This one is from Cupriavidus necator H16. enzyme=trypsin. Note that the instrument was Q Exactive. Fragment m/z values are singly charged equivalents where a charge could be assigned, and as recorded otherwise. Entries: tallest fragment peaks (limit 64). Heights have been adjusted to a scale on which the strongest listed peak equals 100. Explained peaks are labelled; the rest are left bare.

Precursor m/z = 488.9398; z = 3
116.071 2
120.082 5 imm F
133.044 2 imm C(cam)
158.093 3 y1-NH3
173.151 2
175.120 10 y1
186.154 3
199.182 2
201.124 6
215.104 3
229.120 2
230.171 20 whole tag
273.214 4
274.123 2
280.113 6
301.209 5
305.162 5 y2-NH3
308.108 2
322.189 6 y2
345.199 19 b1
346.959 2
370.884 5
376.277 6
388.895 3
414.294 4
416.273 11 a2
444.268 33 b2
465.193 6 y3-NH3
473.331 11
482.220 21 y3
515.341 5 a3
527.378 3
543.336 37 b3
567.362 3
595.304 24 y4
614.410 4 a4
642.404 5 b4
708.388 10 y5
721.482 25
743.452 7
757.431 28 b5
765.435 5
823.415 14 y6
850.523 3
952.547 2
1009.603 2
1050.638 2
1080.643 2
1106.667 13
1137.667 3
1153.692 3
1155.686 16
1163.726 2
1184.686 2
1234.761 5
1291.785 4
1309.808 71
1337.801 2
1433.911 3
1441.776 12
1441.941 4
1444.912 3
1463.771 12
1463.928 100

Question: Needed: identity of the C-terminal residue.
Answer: R, that is, arginine.

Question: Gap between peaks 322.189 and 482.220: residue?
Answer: The spacing of 160.031 matches cysteine (C) with carbamidomethylation, whose residue mass is 160.031.

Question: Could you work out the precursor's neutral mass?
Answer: Evaluating 3 × (m/z − 1.00728) gives 1463.798 Da.

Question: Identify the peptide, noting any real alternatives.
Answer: (tmt)-DVVVDIIC(cam)FR
Certainty: 0.99

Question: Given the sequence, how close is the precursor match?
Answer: Expected m/z 488.9409; deviation -2.3 ppm.

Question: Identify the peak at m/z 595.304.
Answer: m/z 595.304, ion y4, the last 4 residues (ICFR), charge 1+.

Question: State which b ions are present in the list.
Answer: b1, b2, b3, b4 and b5.